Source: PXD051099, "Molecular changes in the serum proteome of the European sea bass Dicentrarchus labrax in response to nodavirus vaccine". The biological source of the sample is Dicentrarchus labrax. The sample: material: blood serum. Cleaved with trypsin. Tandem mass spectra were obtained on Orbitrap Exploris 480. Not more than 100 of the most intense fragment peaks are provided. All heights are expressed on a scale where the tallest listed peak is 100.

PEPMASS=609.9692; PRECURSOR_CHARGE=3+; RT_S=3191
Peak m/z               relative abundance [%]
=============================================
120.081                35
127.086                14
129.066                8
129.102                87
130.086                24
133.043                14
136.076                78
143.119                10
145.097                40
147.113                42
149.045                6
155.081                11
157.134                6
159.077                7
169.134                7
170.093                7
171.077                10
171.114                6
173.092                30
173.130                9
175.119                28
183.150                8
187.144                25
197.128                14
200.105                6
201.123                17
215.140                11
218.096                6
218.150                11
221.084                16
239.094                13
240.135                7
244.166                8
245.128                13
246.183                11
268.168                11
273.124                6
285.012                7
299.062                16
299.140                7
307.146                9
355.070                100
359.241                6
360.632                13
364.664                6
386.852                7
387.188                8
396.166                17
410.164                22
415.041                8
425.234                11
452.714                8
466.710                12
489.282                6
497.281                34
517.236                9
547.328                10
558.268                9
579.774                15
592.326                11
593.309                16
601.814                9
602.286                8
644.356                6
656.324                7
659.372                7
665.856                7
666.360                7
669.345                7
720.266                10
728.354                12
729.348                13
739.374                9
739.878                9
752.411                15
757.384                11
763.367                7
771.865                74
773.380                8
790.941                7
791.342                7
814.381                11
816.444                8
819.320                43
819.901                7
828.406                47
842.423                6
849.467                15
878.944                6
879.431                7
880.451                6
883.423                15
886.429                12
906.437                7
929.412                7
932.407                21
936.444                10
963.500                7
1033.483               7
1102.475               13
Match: ATLSQRLEDM[Dioxidation]YNQVK
Confidence: probable, 85%
Chemical formula: C76H126N22O28S; Theoretical neutral mass: 1826.8833 Da; Precursor mass error: +1.4 ppm; Share of listed intensity explained: 33%; Bonds covered: 8 of 14; Source protein: Apolipoprotein A-I (LOC127362115, A0A8P4GDQ8); Residues: 64-78; Species: Dicentrarchus labrax; Precursor neutral mass: 1826.886 Da; Residues the ladder does not order: Q5-E8, M10-Q13
Assignments: 147.113 y1; 246.183 y2; 814.381 y6; 929.412 y7; 728.354 y11++; 771.865 y12++; 828.406 y13++; 878.944 y14++; 173.092 b2; 129.102 y1-H2O; 130.086 y1-NH3; 763.367 y12-NH3++; 819.901 y13-NH3++; 155.081 b2-H2O; 268.168 b3-H2O; 145.097 a2; 136.076 immonium Y